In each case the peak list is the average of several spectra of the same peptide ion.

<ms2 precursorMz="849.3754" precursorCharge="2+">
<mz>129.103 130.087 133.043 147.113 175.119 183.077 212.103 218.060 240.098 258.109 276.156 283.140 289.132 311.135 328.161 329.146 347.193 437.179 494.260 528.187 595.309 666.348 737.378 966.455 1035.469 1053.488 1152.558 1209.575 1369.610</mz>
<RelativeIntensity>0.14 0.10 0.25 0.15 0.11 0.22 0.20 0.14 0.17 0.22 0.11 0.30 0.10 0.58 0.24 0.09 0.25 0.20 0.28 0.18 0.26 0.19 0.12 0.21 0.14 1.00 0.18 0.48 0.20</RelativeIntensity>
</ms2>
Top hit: EAGAC[Carbamidomethyl]GVSDNAATFAEK
ID confidence: near certain, 99%
Modified residues: carbamidomethylation on C5 | Chemical formula: C69H108N20O28S | Explained intensity: 83% | Bonds covered: 13 of 16 | Order taken from the database: E1-G3, D9-N10
Fragment matches:
y1-H2O: 129.103
y1-NH3: 130.087
imm(C(cam)): 133.043
y1: 147.113
b2-H2O: 183.077
int. C[Carbamidomethyl]G: 218.060
b3-H2O: 240.098
b3: 258.109
y2: 276.156
b4-H2O: 311.135
b4: 329.146
y3: 347.193
y4: 494.260
b6-H2O: 528.187
y5: 595.309
y6: 666.348
y7: 737.378
y9: 966.455
y10-H2O: 1035.469
y10: 1053.488
y11: 1152.558
y12: 1209.575
y13: 1369.610

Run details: The sample is from Escherichia coli. Peptides were fragmented with HCD.